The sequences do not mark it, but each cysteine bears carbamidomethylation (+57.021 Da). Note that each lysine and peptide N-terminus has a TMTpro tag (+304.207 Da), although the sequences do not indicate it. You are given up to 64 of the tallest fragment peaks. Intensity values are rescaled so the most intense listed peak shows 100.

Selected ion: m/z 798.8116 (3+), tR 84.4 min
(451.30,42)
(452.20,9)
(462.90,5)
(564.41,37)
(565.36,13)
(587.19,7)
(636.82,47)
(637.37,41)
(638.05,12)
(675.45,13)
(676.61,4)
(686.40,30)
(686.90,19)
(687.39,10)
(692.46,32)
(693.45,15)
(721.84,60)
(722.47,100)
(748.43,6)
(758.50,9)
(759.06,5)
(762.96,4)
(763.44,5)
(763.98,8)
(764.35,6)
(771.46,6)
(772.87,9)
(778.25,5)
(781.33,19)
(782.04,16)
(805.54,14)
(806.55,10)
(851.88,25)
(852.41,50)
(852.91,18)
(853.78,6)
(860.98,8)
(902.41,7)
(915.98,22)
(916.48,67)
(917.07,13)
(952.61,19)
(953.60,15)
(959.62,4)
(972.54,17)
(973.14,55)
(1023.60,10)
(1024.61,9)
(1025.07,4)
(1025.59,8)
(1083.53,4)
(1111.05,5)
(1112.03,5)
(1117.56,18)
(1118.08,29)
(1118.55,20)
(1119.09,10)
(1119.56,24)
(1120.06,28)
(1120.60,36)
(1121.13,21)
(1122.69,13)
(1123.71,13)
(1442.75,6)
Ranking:
* GKEAYDVAFLQLK	confident
PTMs: only the fixed ones
Mass error: -0.4 ppm
Bonds covered: 7 of 12
Source protein: Secreted trypsin-like serine protease (KY5_4673c, A0A291QDB6)
Taxon: Streptomyces formicae
Residues whose order the peaks leave open: G1-D6
Assigned peaks: y1 451.30, y1 isotope 452.20, y2 564.41, y2 isotope 565.36, b6 2+ 636.82, y3-NH3 675.45, y3-NH3 isotope 676.61, b7 2+ 686.40, y3 692.46, y3 isotope 693.45, b8 2+ 721.84, y4 805.54, b10 2+ 852.41, b11 2+ 916.48, y5 952.61, b12 2+ 972.54, y6 1023.60, y7 1122.69, b8 1442.75

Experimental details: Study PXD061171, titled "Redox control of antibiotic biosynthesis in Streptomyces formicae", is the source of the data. Source organism: Streptomyces formicae. Sample conditions: material: whole-cell biomass; medium: SFM agar; time: 5 days growth. Digestion protease: trypsin. MS instrument: Orbitrap Eclipse | fragmentation: CID. The fragment scans are low resolution (about ±0.5 m/z).